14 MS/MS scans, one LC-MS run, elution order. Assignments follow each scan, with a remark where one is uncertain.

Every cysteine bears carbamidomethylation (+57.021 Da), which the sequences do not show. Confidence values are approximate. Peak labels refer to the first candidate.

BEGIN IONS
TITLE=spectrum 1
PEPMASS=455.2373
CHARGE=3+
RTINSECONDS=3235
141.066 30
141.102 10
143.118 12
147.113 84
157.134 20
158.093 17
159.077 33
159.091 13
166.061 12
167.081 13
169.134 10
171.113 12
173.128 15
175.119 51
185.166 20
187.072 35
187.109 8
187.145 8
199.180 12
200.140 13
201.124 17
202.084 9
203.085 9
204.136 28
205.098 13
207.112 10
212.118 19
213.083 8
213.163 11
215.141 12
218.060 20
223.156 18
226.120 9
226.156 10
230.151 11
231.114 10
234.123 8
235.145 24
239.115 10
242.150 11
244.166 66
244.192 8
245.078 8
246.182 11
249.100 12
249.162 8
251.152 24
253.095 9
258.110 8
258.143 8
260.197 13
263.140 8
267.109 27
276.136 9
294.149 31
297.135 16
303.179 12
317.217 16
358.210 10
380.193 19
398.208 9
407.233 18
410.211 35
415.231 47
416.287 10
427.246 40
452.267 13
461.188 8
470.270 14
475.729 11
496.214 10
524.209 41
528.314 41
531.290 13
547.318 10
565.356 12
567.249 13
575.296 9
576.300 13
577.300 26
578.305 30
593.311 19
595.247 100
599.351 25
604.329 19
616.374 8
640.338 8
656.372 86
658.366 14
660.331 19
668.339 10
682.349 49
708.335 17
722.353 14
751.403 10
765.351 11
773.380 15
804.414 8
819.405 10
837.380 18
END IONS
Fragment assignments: y1 147.11, y2 244.17, y3 358.21, y4 415.23, y5 528.31, y6 599.35, y7 656.37, b2 267.11, b5 524.21, b6 595.25, b7 708.34, b8 765.35, y2-H2O 226.16, y4-NH3 398.21, b2-H2O 249.10, a2 239.12, a5 496.21, a6 567.25, prec^2+ 682.35, internal ALG 242.15, internal EAG 258.11
ID: HEAGEALGAIGNPK
Reliability: 99%
Molecular formula: C58H94N18O20; Backbone bonds with an ion: 10 of 13
Further peaks fit a co-eluting peptide: ADEWLM[+15.9949]K, charge 2, m/z 454.71; its peaks: b2 187.07, y2 294.15, y3 407.23, y4 593.31, y5 722.35, y6 837.38

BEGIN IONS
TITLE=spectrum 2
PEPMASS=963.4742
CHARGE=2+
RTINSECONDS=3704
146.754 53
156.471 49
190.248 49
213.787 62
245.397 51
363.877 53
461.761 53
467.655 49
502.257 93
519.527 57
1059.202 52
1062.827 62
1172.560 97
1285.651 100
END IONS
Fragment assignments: y4 502.26, y10 1172.56, y11 1285.65
ID: M[+15.9949]KDLHLGEQDLQPETR
Reliability: 60%

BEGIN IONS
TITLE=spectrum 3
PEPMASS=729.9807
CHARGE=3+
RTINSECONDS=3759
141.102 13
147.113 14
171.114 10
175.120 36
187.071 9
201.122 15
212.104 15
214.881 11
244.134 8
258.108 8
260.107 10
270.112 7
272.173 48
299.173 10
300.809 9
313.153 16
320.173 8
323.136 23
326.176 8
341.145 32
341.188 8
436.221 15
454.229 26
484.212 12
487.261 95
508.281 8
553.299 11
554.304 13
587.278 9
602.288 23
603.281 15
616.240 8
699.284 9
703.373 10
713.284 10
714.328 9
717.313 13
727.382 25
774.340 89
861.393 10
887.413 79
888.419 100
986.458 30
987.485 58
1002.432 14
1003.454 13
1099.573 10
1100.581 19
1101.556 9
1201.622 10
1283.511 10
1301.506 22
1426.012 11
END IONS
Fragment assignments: y1 175.12, y4 487.26, y4^2+ 244.13, y5 602.29, y8 887.41, y9 1002.43, b2 171.11, b7 717.31, b8 774.34, b13 1301.51, b5-H2O 484.21, b7-H2O 699.28, b13-H2O 1283.51, internal GPDA 341.15
ID: LGDSESQGPDAEDLGDDPSQR
Reliability: 90%
Molecular formula: C86H134N26O41; Backbone bonds with an ion: 8 of 20

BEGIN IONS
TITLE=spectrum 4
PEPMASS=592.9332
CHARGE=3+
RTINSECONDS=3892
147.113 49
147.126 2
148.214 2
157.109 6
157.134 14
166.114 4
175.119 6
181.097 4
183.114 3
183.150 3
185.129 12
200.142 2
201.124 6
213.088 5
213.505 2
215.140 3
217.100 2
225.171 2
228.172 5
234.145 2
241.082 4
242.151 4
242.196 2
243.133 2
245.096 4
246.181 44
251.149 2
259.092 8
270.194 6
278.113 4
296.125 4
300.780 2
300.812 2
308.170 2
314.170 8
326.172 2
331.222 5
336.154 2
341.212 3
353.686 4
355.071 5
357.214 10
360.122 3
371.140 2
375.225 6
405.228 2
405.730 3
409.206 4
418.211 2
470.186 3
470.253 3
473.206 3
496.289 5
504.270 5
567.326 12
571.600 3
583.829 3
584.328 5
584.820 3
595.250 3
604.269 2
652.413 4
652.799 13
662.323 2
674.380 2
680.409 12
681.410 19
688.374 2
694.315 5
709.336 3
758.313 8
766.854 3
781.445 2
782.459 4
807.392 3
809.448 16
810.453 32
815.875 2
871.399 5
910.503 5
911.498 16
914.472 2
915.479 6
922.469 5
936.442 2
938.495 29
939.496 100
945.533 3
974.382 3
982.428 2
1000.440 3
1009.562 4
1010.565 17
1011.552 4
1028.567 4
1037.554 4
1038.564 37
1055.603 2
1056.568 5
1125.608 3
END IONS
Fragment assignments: y1 175.12, y2 331.22, y2^2+ 166.11, y5^2+ 353.69, y6^2+ 418.21, y10^2+ 604.27, y11^2+ 652.80, y12^2+ 709.34, y13^2+ 766.85, b2 245.10, b3 360.12, b4 473.21, y1-H2O 157.11, y6-H2O^2+ 409.21, b2-CH4SO 181.10, b3-CH4SO 296.13, a2 217.10, prec-CH4SO^3+ 571.60
ID: M[+15.9949]PDLPGAEDEPYDRR
Reliability: 90%
Molecular formula: C74H113N21O28S; Backbone bonds with an ion: 8 of 14; Protein match: Kynurenine--oxoglutarate transaminase 1 (Kyat1, Q08415); Position in protein: 351-365
Further peaks fit a co-eluting peptide: RLPEAIEEVK, charge 2, m/z 592.34; its peaks: y1 147.11, y2 246.18, b2 270.19, y3 375.23, b4 496.29, y4 504.27, b5 567.33, b6 680.41, b7 809.45, b8 938.50

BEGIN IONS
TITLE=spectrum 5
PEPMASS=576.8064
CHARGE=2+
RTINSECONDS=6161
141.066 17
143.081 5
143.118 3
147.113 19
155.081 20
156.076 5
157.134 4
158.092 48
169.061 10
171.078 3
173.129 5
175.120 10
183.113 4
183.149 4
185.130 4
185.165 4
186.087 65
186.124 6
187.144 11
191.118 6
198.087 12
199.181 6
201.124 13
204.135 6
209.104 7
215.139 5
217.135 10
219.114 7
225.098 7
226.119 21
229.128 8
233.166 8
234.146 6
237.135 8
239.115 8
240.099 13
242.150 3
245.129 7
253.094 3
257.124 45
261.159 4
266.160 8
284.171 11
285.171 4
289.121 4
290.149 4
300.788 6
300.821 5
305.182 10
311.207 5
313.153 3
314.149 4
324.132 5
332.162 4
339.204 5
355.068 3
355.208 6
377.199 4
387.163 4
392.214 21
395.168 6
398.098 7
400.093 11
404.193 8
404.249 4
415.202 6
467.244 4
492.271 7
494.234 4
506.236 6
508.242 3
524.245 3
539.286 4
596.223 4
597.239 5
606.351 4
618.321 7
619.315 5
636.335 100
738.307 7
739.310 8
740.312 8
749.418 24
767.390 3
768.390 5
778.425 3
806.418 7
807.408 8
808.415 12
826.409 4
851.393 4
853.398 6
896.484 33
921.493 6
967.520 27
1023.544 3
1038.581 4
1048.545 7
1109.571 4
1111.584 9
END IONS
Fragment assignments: y1 147.11, y2 204.14, y3 305.18, y4 392.21, y5 539.29, y6 636.34, y7 749.42, y8 896.48, y9 967.52, b2 186.09, b3 257.12, b4 404.19, y2-H2O 186.12, y6-H2O 618.32, y6-NH3 619.32, b2-NH3 169.06, b3-H2O 239.12, b3-NH3 240.10, b4-NH3 387.16, a2 158.09, a3 229.13, internal AA 143.08, internal AF-CO 191.12, internal PF-CO 217.14, internal AF 219.11, internal FL-CO 233.17, internal PF 245.13, internal FL 261.16, internal AAF 290.15, internal PFS-H2O 314.15, internal PFS 332.16
ID: NAAFLPFSTGK
Reliability: 99%
Molecular formula: C54H81N13O15; Backbone bonds with an ion: 9 of 10; Protein match: Cytochrome P450 2A1 (Cyp2a1, P11711); Position in protein: 424-434

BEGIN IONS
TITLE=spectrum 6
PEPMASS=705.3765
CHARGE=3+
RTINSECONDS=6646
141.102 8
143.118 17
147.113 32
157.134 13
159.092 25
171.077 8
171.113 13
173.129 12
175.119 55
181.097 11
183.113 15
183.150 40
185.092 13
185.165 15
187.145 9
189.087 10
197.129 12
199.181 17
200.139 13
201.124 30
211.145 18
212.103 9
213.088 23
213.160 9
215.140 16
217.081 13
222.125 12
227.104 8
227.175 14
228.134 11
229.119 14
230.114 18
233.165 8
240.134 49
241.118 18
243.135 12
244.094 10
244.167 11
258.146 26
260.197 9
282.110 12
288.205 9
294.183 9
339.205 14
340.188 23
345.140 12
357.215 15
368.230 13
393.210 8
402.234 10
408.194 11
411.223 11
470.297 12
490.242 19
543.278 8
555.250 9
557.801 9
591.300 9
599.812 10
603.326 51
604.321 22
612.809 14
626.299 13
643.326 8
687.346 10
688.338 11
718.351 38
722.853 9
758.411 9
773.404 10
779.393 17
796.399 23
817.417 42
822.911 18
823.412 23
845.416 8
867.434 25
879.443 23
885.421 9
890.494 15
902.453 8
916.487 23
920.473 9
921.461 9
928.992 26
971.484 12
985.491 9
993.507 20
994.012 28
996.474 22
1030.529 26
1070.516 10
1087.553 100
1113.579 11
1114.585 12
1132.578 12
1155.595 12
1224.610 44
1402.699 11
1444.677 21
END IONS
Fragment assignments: y1 175.12, y3 490.24, y4 603.33, y5 718.35, y6 817.42, y7 916.49, y8 1030.53, y9 1087.55, y10 1224.61, y10^2+ 612.81, y12 1444.68, y12^2+ 722.85, y13^2+ 779.39, y14^2+ 822.91, y15^2+ 879.44, y16^2+ 928.99, y17^2+ 993.51, b2 258.15, b3 357.22, b4 470.30, b8 890.49, b11^2+ 599.81, y9-NH3 1070.52, y16-NH3^2+ 920.47, b2-H2O 240.13, b2-NH3 241.12, b3-H2O 339.21, b3-NH3 340.19, b11-NH3^2+ 591.30, internal LG-CO 143.12, internal LG 171.11, internal LS-CO 173.13, internal LS-H2O 183.11, internal VL-CO 185.17, internal LS 201.12, internal VL 213.16, internal EV 229.12, imm(W) 159.09, y14^2+ isotope 823.41, y17^2+ isotope 994.01
ID: KEVLSLGYHGNVVDLWER
Reliability: 99%
Molecular formula: C96H148N26O28; Backbone bonds with an ion: 15 of 17; Protein match: Urocanate hydratase (Uroc1, D3ZIC2); Position in protein: 307-324

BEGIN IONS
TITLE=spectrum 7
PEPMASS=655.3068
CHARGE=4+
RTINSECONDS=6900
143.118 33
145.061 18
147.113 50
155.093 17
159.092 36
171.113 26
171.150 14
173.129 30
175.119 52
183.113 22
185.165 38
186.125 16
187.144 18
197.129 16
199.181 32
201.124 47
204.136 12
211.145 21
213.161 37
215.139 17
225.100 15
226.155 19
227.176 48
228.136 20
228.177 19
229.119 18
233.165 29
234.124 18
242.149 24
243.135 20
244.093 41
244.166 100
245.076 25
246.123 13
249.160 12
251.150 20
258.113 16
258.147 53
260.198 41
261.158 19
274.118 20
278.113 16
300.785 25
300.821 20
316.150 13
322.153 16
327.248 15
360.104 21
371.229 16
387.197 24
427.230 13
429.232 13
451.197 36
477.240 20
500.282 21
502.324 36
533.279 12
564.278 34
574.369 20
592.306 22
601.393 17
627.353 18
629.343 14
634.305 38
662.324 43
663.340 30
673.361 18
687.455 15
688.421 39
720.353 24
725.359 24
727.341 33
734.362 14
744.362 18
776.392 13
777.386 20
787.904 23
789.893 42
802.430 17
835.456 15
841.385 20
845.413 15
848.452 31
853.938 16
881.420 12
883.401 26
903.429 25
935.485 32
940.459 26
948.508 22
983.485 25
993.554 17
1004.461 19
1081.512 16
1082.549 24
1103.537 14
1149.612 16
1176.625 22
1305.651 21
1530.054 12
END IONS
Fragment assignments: y1 175.12, y2 322.15, y3 451.20, y4 564.28, y5 727.34, y6 841.39, y7 1004.46, b5 629.34, b6 744.36, b7 881.42, b9^2+ 533.28, b11^2+ 634.31, b13^2+ 734.36, y3-CH4SO 387.20, y4-CH4SO 500.28, y5-CH4SO 663.34, y6-CH4SO 777.39, b13-H2O^2+ 725.36
ID: FRIPDDHAISDLSM[+15.9949]YNYIEM[+15.9949]R
Reliability: 90%
Molecular formula: C114H172N30O37S2; Backbone bonds with an ion: 13 of 20; Protein match: Kynurenine 3-monooxygenase (Kmo, O88867); Position in protein: 348-368

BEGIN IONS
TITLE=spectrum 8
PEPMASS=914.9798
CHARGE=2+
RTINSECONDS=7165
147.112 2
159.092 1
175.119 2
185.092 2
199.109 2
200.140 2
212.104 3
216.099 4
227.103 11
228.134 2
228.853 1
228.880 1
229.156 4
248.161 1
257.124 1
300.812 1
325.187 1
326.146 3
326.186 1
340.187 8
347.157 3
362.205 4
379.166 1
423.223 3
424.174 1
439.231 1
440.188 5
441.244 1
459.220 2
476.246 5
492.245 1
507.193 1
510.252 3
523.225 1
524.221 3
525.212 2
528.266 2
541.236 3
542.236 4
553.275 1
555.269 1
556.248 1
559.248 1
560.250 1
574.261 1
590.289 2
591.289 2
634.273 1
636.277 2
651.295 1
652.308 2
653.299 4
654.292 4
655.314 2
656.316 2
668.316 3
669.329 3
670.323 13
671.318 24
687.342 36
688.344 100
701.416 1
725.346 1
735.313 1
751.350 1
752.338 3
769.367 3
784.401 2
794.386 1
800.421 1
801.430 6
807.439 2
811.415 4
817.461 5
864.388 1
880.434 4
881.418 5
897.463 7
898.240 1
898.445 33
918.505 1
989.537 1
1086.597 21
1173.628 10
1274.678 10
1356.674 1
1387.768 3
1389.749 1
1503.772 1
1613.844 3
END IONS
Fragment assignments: y1 175.12, y7 817.46, y8 918.51, y9 989.54, y10 1086.60, y11 1173.63, y12 1274.68, y13 1387.77, y15 1613.84, y15^2+ 807.44, b2 216.10, b5 555.27, b6 656.32, y7-NH3 800.42, b7-H2O 725.35
ID: SQPELTSPATPMTSLLR
Reliability: 99%
Molecular formula: C78H133N21O27S; Backbone bonds with an ion: 9 of 16; Protein match: Sodium- and chloride-dependent GABA transporter 2 (Slc6a13, P31646); Position in protein: 578-594

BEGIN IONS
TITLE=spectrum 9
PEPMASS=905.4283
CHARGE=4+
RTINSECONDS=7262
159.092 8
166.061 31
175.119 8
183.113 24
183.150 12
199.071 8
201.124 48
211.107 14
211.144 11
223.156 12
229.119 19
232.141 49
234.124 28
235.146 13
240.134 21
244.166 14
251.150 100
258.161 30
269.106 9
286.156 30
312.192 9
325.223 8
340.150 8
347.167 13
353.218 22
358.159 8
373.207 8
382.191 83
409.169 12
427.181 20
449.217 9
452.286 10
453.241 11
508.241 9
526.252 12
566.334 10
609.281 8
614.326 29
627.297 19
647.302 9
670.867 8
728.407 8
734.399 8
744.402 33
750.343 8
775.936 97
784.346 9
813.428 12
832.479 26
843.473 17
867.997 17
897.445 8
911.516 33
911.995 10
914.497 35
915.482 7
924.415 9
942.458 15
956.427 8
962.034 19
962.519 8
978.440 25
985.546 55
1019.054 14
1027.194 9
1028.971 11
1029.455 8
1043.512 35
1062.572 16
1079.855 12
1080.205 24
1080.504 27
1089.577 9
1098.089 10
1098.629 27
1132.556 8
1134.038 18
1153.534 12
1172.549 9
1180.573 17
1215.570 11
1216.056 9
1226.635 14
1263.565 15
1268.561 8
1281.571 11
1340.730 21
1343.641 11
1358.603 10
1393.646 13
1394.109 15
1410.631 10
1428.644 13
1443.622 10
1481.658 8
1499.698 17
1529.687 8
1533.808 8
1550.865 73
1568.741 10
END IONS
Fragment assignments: y1 175.12, y2 232.14, y3 347.17, y6 614.33, y8 813.43, y9 942.46, y10 1043.51, y11 1180.57, y12 1343.64, y25^2+ 1499.70, b2 251.15, b3 382.19, b7 734.40, a2 223.16, internal PAA 240.13, internal PAAL 353.22, internal PAALV 452.29, imm(W) 159.09
ID: IHMPAALVANLCDDKYNWYYHTEAQPGLDGR
Reliability: 90%
Molecular formula: C161H236N44O48S2; Backbone bonds with an ion: 13 of 30; Protein match: Choline dehydrogenase, mitochondrial (Chdh, Q6UPE0); Position in protein: 93-123

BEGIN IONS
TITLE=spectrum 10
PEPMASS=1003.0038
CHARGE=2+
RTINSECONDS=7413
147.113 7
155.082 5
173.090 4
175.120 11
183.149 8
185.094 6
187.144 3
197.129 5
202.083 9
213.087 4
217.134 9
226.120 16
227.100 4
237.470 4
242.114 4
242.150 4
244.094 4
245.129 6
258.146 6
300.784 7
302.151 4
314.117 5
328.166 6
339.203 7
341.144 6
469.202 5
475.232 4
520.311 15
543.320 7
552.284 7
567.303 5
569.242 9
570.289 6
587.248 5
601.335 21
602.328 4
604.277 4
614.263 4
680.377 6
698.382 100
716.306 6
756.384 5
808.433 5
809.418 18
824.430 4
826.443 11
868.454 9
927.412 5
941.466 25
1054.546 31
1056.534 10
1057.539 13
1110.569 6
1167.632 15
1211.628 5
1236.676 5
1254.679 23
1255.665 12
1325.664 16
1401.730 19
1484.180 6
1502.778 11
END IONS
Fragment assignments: y1 147.11, y6 601.34, y7 698.38, y8 826.44, y9 941.47, y10 1054.55, y11 1167.63, y12 1254.68, y13 1401.73, y14 1502.78, b2 202.08, b6 604.28, y2-NH3 258.15, y7-H2O 680.38, y8-H2O 808.43, y8-NH3 809.42, y12-H2O 1236.68, b6-NH3 587.25, internal GP 155.08, internal TA 173.09, internal PF-CO 217.13, internal QP 226.12, internal SGP 242.11, internal DQ 244.09, internal PF 245.13, internal GPF 302.15, internal DQP 341.14
ID: NSGPFTFSIIDQPPGTAQK
Reliability: 99%
Molecular formula: C90H137N23O29; Backbone bonds with an ion: 11 of 18; Protein match: Desmoglein 2 (Dsg2, A0A8I6AG90); Position in protein: 531-549

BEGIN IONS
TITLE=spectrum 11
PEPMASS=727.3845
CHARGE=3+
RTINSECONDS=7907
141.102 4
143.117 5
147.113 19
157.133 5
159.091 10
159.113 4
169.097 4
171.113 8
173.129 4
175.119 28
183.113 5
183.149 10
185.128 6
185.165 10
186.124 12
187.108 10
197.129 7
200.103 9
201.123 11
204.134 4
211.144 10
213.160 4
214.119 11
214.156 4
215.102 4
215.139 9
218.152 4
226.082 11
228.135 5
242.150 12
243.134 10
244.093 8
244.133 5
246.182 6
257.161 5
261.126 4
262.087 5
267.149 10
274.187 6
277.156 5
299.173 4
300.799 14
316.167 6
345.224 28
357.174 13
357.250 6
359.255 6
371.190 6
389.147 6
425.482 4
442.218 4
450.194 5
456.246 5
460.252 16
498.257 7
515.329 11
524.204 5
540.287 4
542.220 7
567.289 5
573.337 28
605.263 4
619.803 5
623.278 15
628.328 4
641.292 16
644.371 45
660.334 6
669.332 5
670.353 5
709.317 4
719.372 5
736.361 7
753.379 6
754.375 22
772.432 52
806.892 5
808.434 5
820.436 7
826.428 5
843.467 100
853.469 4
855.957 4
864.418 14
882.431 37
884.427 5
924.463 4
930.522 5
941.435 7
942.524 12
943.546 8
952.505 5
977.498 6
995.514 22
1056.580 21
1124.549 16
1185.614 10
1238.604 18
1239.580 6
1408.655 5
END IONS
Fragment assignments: y1 175.12, y2 274.19, y3 345.22, y4 460.25, y5 573.34, y6 644.37, y7 772.43, y8 843.47, y10 1056.58, y11 1185.61, b5 542.22, b6 641.29, b7 754.38, b8 882.43, b9 995.51, b9^2+ 498.26, b10 1124.55, b11 1238.60, b11^2+ 619.80, b12^2+ 669.33, y2-NH3 257.16, b5-H2O 524.20, b6-H2O 623.28, b7-H2O 736.36, b8-H2O 864.42, b9-H2O 977.50, b12-H2O^2+ 660.33, internal VA-CO 143.12, internal AL-CO 157.13, internal SV-CO 159.11, internal SV-H2O 169.10, internal VA 171.11, internal AL 185.13, internal VL-CO 185.17, internal NV-CO 186.12, internal SV 187.11, internal AQ 200.10, internal VL 213.16, internal NV 214.12, internal LQ-CO 214.16, internal LE-CO 215.14, internal EN-H2O 226.08, internal LQ 242.15, internal LE 243.13, internal EN 244.09, internal VAQ 299.17, internal LEN 357.17, internal QLE 371.19, internal LENV 456.25
ID: ETSHSVLQLENVAQALDAVR
Reliability: 99%
Molecular formula: C92H154N28O33; Backbone bonds with an ion: 15 of 19; Protein match: FYVE and coiled-coil domain-containing protein 1 (Fyco1, D3Z9D2); Position in protein: 326-345

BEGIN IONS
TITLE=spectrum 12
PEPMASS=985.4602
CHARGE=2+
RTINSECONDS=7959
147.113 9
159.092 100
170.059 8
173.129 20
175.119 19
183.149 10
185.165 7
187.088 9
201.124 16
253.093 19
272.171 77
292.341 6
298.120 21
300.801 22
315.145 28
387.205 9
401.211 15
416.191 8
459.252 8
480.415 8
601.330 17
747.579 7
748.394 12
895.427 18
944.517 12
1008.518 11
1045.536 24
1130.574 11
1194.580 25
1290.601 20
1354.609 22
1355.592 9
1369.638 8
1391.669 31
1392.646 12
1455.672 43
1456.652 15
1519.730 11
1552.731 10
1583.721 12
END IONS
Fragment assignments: y1 175.12, y2 272.17, y3 401.21, y5 601.33, y6 748.39, y7 895.43, y8 1008.52, y10 1194.58, y11 1354.61, y12 1455.67, y13 1583.72, b2 201.12, b3 387.21, y8-CH4SO 944.52, y12-CH4SO 1391.67, y13-CH4SO 1519.73, a2 173.13, internal WQ 315.15, internal WQT 416.19, imm(W) 159.09
ID: SLWQTCGELM[+15.9949]FSLEPR
Reliability: 99%
Molecular formula: C86H132N22O27S2; Backbone bonds with an ion: 12 of 15

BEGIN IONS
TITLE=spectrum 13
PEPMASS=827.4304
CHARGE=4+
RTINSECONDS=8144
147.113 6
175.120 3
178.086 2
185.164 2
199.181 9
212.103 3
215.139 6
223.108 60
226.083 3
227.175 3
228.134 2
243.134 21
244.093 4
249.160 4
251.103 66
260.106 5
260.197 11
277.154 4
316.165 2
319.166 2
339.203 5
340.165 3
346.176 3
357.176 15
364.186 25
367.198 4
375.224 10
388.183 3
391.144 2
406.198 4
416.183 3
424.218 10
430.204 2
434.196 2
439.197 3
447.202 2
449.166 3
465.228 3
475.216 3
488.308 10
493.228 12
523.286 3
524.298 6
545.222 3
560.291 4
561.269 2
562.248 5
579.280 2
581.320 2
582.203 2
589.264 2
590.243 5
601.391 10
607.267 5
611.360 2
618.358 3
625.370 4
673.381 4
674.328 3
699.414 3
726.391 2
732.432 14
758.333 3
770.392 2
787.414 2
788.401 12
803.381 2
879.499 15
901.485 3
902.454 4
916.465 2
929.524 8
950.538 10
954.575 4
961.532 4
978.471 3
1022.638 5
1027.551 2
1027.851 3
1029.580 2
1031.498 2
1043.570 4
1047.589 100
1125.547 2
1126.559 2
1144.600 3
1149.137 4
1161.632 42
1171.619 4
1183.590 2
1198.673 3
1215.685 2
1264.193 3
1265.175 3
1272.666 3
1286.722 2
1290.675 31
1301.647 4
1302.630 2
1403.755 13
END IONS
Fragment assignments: y1 175.12, y5 611.36, y6 726.39, y8 978.47, y9 1125.55, y19^2+ 1126.56, b2 227.18, a2 199.18
ID: LLGGLDM[+15.9949]LILNHITQTTMSLFHDDIHSVR
Reliability: 60%
Other contenders: LLGGLDMLILNHITQTTM[+15.9949]SLFHDDIHSVR 30%

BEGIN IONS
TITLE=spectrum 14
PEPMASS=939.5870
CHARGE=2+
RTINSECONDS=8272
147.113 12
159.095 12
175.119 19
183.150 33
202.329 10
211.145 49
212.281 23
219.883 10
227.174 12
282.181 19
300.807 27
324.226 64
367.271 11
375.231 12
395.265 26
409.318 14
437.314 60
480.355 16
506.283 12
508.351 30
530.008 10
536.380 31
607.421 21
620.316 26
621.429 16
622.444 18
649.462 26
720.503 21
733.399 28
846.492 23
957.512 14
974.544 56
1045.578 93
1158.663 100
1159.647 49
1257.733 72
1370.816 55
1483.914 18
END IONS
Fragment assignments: y1 175.12, y3 375.23, y4 506.28, y5 620.32, y6 733.40, y7 846.49, y8 974.54, y9 1045.58, y10 1158.66, y11 1257.73, y12 1370.82, y13 1483.91, b3 282.18, b4 395.27, b5 508.35, b6 621.43, b7 720.50, y8-NH3 957.51, a4 367.27, a5 480.36, internal PL-CO 183.15, internal PL 211.15, internal LL 227.17, internal PLL 324.23, internal PLLL 437.31, internal PLLLV 536.38, internal PLLLVL 649.46
ID: LAPLLLVLAQLINMSLR
Reliability: 99%
Molecular formula: C87H156N22O21S; Backbone bonds with an ion: 13 of 16

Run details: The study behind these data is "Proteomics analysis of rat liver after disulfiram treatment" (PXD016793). Sample source (organism): Rattus norvegicus. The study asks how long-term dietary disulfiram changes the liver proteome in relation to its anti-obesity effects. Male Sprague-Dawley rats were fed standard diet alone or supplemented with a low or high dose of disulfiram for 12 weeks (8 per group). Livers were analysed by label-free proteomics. The sample: strain: Sprague-Dawley; material: liver; treatment: disulfiram; dose: 100 mg/kg body weight; medium: standard diet; time: 12 weeks. Cleaved with trypsin. Instrument: Q Exactive; fragmentation: HCD.